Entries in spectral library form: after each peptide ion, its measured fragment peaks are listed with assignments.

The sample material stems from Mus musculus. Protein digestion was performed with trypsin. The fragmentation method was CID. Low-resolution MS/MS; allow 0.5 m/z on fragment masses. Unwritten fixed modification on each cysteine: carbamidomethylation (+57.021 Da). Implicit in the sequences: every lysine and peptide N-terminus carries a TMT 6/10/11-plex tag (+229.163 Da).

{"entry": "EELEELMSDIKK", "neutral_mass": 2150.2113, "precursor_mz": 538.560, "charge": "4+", "x": [365.78, 367.21, 376.18, 388.06, 393.97, 423.91, 425.52, 430.21, 431.65, 440.13, 457.17, 463.31, 468.69, 474.40, 481.37, 486.72, 488.05, 489.25, 494.24, 495.32, 503.14, 505.96, 508.43, 509.91, 511.03, 512.05, 515.12, 515.96, 517.47, 520.20, 521.15, 523.26, 524.11, 524.83, 528.15, 529.42, 532.42, 552.36, 556.02, 562.33, 563.19, 581.31, 586.71, 590.37, 592.67, 595.88, 601.24, 602.80, 619.14, 637.74, 644.37, 646.90, 653.35, 701.05, 702.29, 709.81, 711.36, 730.14, 816.30, 859.21, 860.28, 912.37, 972.27, 973.39], "relInt": [4, 29, 27, 9, 14, 32, 15, 10, 11, 5, 3, 4, 7, 13, 49, 67, 6, 7, 4, 5, 4, 6, 3, 8, 5, 13, 12, 8, 5, 36, 11, 4, 9, 100, 21, 58, 6, 40, 5, 13, 4, 34, 5, 61, 43, 31, 5, 3, 5, 8, 6, 6, 7, 6, 4, 21, 3, 6, 4, 21, 8, 3, 16, 6], "ion": ["", "y2²⁺", "y1", "", "y6³⁺", "y3²⁺", "", "b5²⁺", "y7³⁺", "", "", "", "", "", "y4²⁺", "b6²⁺", "b2", "", "", "", "", "", "", "", "", "", "", "", "", "", "", "", "", "y5²⁺", "", "", "", "b7²⁺", "", "", "", "", "", "y6²⁺", "", "b8²⁺", "b3", "", "", "", "", "y7²⁺", "", "", "", "b10²⁺", "y8²⁺", "b4", "", "b5", "b5 iso1", "", "b6", "b6 iso1"]}
Confidence: almost certain, 99%

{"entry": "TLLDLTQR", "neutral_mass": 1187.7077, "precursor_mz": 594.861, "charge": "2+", "x": [230.22, 286.90, 303.30, 331.26, 376.16, 395.59, 434.75, 444.16, 475.19, 476.30, 499.01, 504.83, 517.18, 518.11, 537.43, 542.29, 557.10, 559.80, 563.28, 564.21, 565.69, 567.85, 568.67, 570.06, 573.19, 575.01, 577.40, 579.55, 580.78, 582.50, 583.43, 584.09, 585.93, 587.60, 588.92, 609.96, 612.14, 615.05, 630.69, 631.31, 632.23, 642.57, 672.11, 673.19, 696.54, 703.90, 713.28, 714.38, 732.59, 745.27, 761.27, 785.35, 794.60, 858.27, 868.28, 886.37, 959.28, 996.35, 1014.35, 1030.27, 1031.35, 1032.35, 1033.28, 1034.31], "relInt": [3, 2, 2, 3, 4, 3, 3, 6, 5, 4, 3, 3, 74, 7, 3, 2, 7, 6, 3, 3, 3, 2, 3, 4, 37, 3, 21, 8, 3, 4, 2, 5, 37, 5, 5, 2, 2, 2, 7, 4, 4, 4, 100, 9, 2, 2, 4, 4, 2, 4, 2, 8, 6, 7, 2, 6, 5, 2, 7, 4, 6, 4, 6, 5], "ion": ["", "", "", "", "", "", "", "b2", "", "", "", "", "y4", "y4 iso1", "", "", "b3", "", "", "", "", "", "", "", "", "", "", "", "", "", "", "", "precursor-H2O²⁺", "", "", "", "", "", "", "", "", "", "b4", "b4 iso1", "", "", "", "", "", "y6", "", "b5", "", "", "b6-H2O", "b6", "", "b7-H2O", "b7", "", "", "", "", ""]}
Confidence: almost certain, 99%

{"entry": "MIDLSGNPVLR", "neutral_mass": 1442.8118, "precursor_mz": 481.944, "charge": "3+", "x": [171.93, 175.07, 242.70, 259.07, 276.28, 288.18, 299.81, 328.29, 351.74, 371.88, 374.30, 376.17, 381.18, 386.30, 387.21, 394.62, 395.26, 408.61, 414.78, 419.53, 423.71, 424.44, 428.31, 432.32, 441.58, 446.33, 449.68, 453.75, 458.24, 459.76, 461.15, 464.02, 465.12, 466.90, 468.18, 470.23, 471.67, 472.52, 473.46, 475.24, 476.14, 477.61, 484.20, 485.24, 534.22, 535.18, 553.22, 578.95, 589.12, 590.22, 598.14, 599.20, 635.45, 655.16, 656.16, 702.20, 703.27, 742.25, 771.48, 789.13, 790.17, 846.24, 960.23, 961.18], "relInt": [2, 2, 12, 4, 2, 2, 6, 7, 6, 11, 2, 2, 3, 7, 2, 1, 25, 3, 22, 1, 2, 1, 3, 1, 1, 4, 1, 4, 4, 1, 3, 4, 2, 10, 4, 9, 6, 9, 6, 2, 100, 2, 8, 4, 1, 3, 2, 3, 6, 2, 7, 2, 5, 12, 3, 16, 3, 4, 2, 6, 2, 4, 3, 1], "ion": ["", "y1", "y4²⁺", "", "", "", "", "", "", "y7²⁺", "", "", "", "", "", "", "b5²⁺", "", "b6-H2O²⁺", "", "b6²⁺", "", "y8²⁺", "", "", "", "", "", "", "", "", "", "", "", "", "", "", "", "", "", "precursor-H2O³⁺", "", "y4", "", "", "", "", "", "b3", "b3 iso1", "y5", "y5 iso1", "", "y6", "y6 iso1", "b4", "b4 iso1", "y7", "", "", "", "b6", "b7", "b7 iso1"]}
Confidence: almost certain, 99%

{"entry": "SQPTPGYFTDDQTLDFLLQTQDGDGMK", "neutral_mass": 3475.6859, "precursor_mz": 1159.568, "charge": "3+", "x": [376.26, 445.20, 564.22, 643.17, 644.13, 661.17, 736.29, 833.15, 834.31, 851.18, 852.11, 881.80, 939.82, 948.37, 949.31, 956.04, 960.29, 961.39, 979.20, 980.17, 1021.70, 1022.45, 1062.11, 1069.86, 1078.83, 1080.24, 1081.42, 1107.15, 1108.33, 1124.26, 1126.03, 1134.70, 1135.46, 1136.61, 1147.85, 1190.36, 1191.22, 1208.24, 1209.20, 1210.11, 1240.95, 1249.70, 1250.44, 1251.26, 1304.39, 1305.26, 1314.07, 1321.33, 1322.45, 1323.51, 1418.06, 1448.47, 1485.84, 1486.73, 1513.64, 1542.47, 1543.17, 1550.95, 1551.79, 1552.97, 1567.49, 1780.55, 1781.42, 1782.51], "relInt": [55, 16, 31, 51, 15, 10, 34, 10, 21, 56, 15, 26, 14, 14, 10, 10, 17, 22, 41, 14, 38, 41, 15, 18, 93, 72, 40, 27, 13, 11, 10, 25, 61, 10, 58, 27, 24, 38, 25, 10, 28, 66, 33, 16, 11, 15, 12, 15, 29, 13, 14, 18, 26, 11, 12, 17, 19, 13, 100, 10, 13, 15, 24, 13], "ion": ["y1", "b2", "y3", "b4", "b4 iso1", "y10²⁺ or y4-H2O", "y5", "y6-H2O", "b13²⁺", "y6", "y6 iso1", "b14-H2O²⁺", "", "b15²⁺", "", "y15²⁺", "b7", "", "y7", "y7 iso1", "", "b16²⁺", "", "", "b17²⁺", "y8", "y8 iso1", "b8", "b8 iso1", "", "b18-H2O²⁺ or y18-H2O²⁺", "y18²⁺ or b18²⁺", "", "", "", "", "", "y9 or b9", "", "", "", "b20²⁺", "", "", "y10-NH3 or b21-H2O²⁺", "", "", "y10", "", "", "y23²⁺", "", "b25²⁺", "", "", "", "", "b26²⁺", "", "", "", "b14", "", ""]}
Confidence: almost certain, 99%